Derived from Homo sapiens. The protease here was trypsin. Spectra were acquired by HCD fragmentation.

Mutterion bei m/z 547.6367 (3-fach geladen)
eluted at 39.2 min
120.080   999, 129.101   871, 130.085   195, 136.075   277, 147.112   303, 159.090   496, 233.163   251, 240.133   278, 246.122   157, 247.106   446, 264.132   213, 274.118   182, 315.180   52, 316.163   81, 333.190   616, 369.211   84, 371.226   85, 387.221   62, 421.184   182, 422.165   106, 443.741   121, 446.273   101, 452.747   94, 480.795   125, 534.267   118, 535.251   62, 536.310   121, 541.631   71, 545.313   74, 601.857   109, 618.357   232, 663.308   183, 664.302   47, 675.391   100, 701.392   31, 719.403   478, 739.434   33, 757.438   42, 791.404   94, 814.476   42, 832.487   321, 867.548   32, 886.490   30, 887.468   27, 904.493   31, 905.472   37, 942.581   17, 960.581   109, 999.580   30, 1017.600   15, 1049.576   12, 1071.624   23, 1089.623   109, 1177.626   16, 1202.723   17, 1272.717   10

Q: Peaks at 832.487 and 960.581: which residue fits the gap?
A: Spacing 128.094 -> lysine (K), residue mass 128.095.

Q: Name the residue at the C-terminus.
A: Lysine, written K.

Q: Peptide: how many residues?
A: The peptide has 13 residues.

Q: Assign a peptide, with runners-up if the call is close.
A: {"QYFIEKLTATIWK": "99%"}

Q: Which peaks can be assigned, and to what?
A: y1 +K (147.112), y2 +W (333.190), y3 +I (446.273), y5 +AT (618.357), y6 +T (719.403), y7 +L (832.487), y8 +K (960.581), y8++ (480.795), y9 +E (1089.623), y9++ (545.313), y10++ +I (601.857), y11++ +F (675.391), y1-H2O (129.101), y1-NH3 (130.085), y2-H2O (315.180), y2-NH3 (316.163), y6-H2O (701.392), y7-H2O (814.476), y9-H2O++ (536.310), b2-H2O (274.118), b3-H2O (421.184), b3-NH3 (422.165), b4-H2O (534.267), b4-NH3 (535.251), b5-H2O (663.308), b6-H2O (791.404), b7-H2O (904.493), b7-NH3 (905.472), b7-H2O++ (452.747), b10-H2O (1177.626), a2 (264.132), precursor-H2O+++ (541.631), internal IEK (371.226), internal LTAT (387.221), Imm-F (120.080), Imm-Y (136.075), Imm-W (159.090)

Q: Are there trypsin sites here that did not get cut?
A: It contains 1, located after K6.

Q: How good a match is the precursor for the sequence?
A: Since the calculated m/z is 547.6397, the error works out to -5.5 ppm.

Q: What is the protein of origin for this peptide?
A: NF-kappa-B-repressing factor (NKRF, O15226), residues 171 to 183.